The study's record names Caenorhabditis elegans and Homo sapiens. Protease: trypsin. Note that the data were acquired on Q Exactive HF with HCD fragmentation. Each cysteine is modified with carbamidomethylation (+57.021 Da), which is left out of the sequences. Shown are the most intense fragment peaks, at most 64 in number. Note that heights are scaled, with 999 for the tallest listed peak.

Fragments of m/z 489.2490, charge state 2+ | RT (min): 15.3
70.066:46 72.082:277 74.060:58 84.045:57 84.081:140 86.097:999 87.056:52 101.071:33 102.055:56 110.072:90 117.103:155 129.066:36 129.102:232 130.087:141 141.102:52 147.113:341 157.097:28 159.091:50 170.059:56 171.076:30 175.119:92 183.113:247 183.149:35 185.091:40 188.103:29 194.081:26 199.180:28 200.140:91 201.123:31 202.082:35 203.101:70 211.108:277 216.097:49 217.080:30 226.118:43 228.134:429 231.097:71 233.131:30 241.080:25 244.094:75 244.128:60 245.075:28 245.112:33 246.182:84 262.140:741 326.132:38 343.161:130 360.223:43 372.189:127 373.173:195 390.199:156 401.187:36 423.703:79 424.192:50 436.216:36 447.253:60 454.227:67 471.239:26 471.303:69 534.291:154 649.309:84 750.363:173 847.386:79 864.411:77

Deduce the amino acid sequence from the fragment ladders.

The 2+ precursor at m/z 489.2490 corresponds to a neutral mass of 976.483 Da.

y series (read from the C-terminus; start 19.018, water plus a proton):
y1 147.113: +128.095 = K
y2 246.182: +99.069 = V
y3 360.223: +114.041 = N
y4 447.253: +87.030 = S
y5 534.291: +87.038 = S
y6 649.309: +115.018 = D
y7 750.363: +101.054 = T
y8 864.411: +114.048 = N
Taking the last y ion from MH+ leaves 113.08 = L/I

Peptide: LNTDSSNVK | calculated mass: 976.483 Da. Telling L from I takes more than these masses.

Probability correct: 99%
Fragment ions:
147.113,y1+
246.182,y2+
360.223,y3+
447.253,y4+
534.291,y5+
649.309,y6+
750.363,y7+
864.411,y8+
228.134,b2+
129.102,y1-H2O+
130.087,y1-NH3+
847.386,y8-NH3+
423.703,y8-H2O++
424.192,y8-NH3++
211.108,b2-NH3+
200.140,a2+
188.103,int. NT-CO
202.082,int. SN
216.097,int. NT
217.080,int. TD
72.082,immonium V
74.060,immonium T
84.081,immonium K-NH3
86.097,immonium L/I
87.056,immonium N